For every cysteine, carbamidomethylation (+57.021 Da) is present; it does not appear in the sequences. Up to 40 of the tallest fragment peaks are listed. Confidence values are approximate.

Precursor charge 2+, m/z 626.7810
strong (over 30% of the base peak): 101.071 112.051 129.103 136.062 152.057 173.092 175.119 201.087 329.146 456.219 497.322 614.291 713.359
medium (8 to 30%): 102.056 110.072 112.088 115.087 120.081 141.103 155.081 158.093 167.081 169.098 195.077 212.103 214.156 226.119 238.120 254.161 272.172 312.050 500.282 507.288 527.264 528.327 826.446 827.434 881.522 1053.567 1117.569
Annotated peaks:
mz,ion
614.291,y(6)-98
713.359,y(7)-98
175.119,y(1)
329.146,b(3)
101.071,Q immonium
456.219,y(4)-98
201.087,b(2)
173.092,a(2)
826.446,y(8)-98
169.098,internal AP
141.103,internal AP-28
527.264,y(5)-98
112.088,R-17 immonium
102.056,E immonium
158.093,y(1)-17
Top hit: AEQIVSAPS[+79.9663]DR
Probability: 90%
Not ruled out: AEQIVS[+79.9663]APSDR 10%
These differ only in where the modification sits.
Mass error: -1.8 ppm
Intensity explained: 49%

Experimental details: Sample species: Neurospora crassa. Sample details: strain: FGSC 2489; genotype: wild type; medium: Vogel's salts, pre-grown on 2% sucrose; treatment: D-galacturonic acid + L-rhamnose; dose: 1 mM each; time: 2 minute; extract: IMAC phosphopeptide enrichment. The peptides were measured on Q Exactive.